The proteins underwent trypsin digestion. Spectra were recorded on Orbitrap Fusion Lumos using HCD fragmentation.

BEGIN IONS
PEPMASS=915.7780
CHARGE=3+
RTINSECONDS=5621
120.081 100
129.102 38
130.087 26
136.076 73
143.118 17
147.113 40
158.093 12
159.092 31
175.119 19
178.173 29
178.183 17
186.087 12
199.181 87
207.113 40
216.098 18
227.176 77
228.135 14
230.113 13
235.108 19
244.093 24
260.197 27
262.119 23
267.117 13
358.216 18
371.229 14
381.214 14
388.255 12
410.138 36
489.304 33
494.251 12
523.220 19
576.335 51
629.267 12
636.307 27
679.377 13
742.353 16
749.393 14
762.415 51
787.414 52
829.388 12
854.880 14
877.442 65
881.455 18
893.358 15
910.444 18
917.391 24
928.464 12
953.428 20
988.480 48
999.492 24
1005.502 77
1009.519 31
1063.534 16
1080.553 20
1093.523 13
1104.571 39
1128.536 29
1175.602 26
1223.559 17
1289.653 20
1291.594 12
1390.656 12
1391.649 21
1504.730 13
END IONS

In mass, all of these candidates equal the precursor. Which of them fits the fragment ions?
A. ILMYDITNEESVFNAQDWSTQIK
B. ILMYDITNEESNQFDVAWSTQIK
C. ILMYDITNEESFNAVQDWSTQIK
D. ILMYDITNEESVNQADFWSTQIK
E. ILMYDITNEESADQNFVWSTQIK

Chosen: C (ILMYDITNEESFNAVQDWSTQIK). Series b and y, matched ions: 13 for A, 11 for B, 16 for C, 11 for D and 11 for E.

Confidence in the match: 99%
Peaks accounted for: imm(F) at 120.081 | y1-H2O at 129.102 | y1-NH3 at 130.087 | imm(Y) at 136.076 | y1 at 147.113 | internal-NA-CO at 158.093 | imm(W) at 159.092 | internal-NA at 186.087 | a2 at 199.181 | internal-SF-CO at 207.113 | internal-TN at 216.098 | b2 at 227.176 | internal-VQ at 228.135 | internal-TQ at 230.113 | internal-SF at 235.108 | internal-NE at 244.093 | y2 at 260.197 | internal-FN at 262.119 | b3 at 358.216 | y3-NH3 at 371.229 | y3 at 388.255 | internal-MYD at 410.138 | y4 at 489.304 | y8-H2O++ at 494.251 | internal-LMYD at 523.220 | y5 at 576.335 | b5 at 636.307 | b6 at 749.393 | y6 at 762.415 | y7 at 877.442 | y8-NH3 at 988.480 | y8 at 1005.502 | b9 at 1093.523 | y9 at 1104.571 | y10 at 1175.602 | y11 at 1289.653 | b11-H2O at 1291.594